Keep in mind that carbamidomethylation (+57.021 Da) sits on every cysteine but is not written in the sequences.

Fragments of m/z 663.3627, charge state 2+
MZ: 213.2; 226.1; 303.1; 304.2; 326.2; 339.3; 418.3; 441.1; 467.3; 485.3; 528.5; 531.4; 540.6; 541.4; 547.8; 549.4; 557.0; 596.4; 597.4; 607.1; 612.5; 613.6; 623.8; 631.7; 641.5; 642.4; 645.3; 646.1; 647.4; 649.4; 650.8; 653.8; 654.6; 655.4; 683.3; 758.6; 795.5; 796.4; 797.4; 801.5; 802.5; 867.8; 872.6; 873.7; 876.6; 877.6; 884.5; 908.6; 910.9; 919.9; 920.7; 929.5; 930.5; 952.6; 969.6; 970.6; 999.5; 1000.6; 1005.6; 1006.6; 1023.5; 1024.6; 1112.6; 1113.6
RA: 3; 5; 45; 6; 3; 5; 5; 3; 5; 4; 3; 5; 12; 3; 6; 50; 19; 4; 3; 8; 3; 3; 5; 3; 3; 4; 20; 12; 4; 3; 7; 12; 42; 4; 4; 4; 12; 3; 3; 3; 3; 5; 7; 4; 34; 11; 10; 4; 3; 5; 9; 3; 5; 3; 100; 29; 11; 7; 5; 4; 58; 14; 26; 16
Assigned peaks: 303.1 = y2; 339.3 = b3-H2O; 418.3 = y3; 485.3 = y8++; 540.6 = y9-H2O++; 549.4 = y9++; 645.3 = y5; 654.6 = precursor-H2O++; 795.5 = b7; 796.4 = b7 13C; 908.6 = b8; 969.6 = y8; 970.6 = y8 13C; 1005.6 = b9-H2O; 1023.5 = b9; 1024.6 = b9 13C
Call: LDKPNLNIDQR
How sure: near certain, 99%
PTMs: none; Calculated mass: 1324.7099 Da; Explained intensity: 56%; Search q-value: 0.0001; Source protein: HTH-type transcriptional regulator TcaR (tcaR, A6QJJ8); Location: 83-93; Protein's organism: Staphylococcus aureus; Order not shown by the fragments: L1-D2, P4-L6, Q10-R11

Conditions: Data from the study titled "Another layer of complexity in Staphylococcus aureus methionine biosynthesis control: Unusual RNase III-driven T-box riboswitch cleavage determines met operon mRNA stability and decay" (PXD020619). The sample originates from Staphylococcus aureus subsp. aureus str. Newman. Recorded for this sample: strain: Newman; material: cells; medium: chemically defined medium without methionine; treatment: methionine addition after methionine deprivation; dose: 10 mM methionine; time: 240 min after methionine addition; method: Orbitrap Elite, label-free. Cleaved with trypsin. The spectra were recorded with CID fragmentation. Expect fragment mass errors of up to 0.5 m/z.